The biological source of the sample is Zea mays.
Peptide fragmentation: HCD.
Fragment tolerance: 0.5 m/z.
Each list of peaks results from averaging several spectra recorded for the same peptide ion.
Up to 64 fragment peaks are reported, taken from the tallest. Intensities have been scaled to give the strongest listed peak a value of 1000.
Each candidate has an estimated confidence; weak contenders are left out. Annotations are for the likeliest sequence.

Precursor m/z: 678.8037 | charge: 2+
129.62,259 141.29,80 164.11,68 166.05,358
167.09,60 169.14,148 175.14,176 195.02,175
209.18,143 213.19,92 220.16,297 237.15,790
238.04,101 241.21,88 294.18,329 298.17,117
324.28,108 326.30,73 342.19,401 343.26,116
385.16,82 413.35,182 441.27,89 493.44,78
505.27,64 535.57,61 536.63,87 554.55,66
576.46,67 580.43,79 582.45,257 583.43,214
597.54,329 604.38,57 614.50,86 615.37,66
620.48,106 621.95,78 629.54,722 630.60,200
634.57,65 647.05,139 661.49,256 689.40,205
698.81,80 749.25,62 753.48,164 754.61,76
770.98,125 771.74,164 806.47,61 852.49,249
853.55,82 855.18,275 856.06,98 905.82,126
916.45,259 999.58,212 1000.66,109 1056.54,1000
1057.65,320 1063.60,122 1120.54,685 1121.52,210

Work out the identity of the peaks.
175.14: y1 +R
753.48: y7
916.45: y8 +Y
1063.60: y9 +F
1120.54: y10 +G
629.54: y11++ +H
237.15: b2 +VH
294.18: b3 +G
441.27: b4 +F
604.38: b5 +Y
661.49: b6 +G
620.48: y11-H2O++
209.18: a2
413.35: a4
576.46: a5
754.61: y7 iso1
1121.52: y10 iso1

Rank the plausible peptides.
VHGFYGASSM(ox)ER
P(correct): 0.99

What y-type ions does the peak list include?
y1, y7, y8, y9, y10 and y11.